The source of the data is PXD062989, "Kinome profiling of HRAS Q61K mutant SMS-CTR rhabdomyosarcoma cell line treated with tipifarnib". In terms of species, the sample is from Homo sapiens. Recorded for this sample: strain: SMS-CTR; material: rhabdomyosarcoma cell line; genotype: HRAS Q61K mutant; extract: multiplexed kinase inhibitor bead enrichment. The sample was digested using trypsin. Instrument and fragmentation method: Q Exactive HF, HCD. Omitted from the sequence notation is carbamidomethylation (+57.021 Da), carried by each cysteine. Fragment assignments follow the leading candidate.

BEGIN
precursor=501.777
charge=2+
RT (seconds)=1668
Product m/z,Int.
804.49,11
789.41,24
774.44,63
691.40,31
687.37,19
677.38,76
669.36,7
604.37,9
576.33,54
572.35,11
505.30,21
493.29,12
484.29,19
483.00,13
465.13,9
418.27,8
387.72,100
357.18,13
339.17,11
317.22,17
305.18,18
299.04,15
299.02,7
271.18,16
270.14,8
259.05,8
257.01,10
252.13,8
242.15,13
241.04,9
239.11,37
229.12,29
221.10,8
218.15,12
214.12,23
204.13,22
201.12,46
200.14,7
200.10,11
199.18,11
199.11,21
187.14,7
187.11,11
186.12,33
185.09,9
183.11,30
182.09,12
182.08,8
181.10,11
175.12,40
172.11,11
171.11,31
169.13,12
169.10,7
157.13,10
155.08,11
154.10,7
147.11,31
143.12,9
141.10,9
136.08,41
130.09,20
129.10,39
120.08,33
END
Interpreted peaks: y1 +K 147.11, y2 +A 218.15, y3 +S 305.18, y4 +I 418.27, y5 +S 505.30, y6 +A 576.33, y7 +T 677.38, y8 +P 774.44, y8^2 387.72, b2 +LD 229.12, y1-H2O 129.10, y1-NH3 130.09, y2-H2O 200.14, a2 201.12, int PTA-H2O 252.13, int PTA 270.14, int PTAS 357.18
Proposed peptide: LDPTASISAK 0.99
Modified residues: none
Molecular formula: C43H75N11O16
Matched intensity: 43%
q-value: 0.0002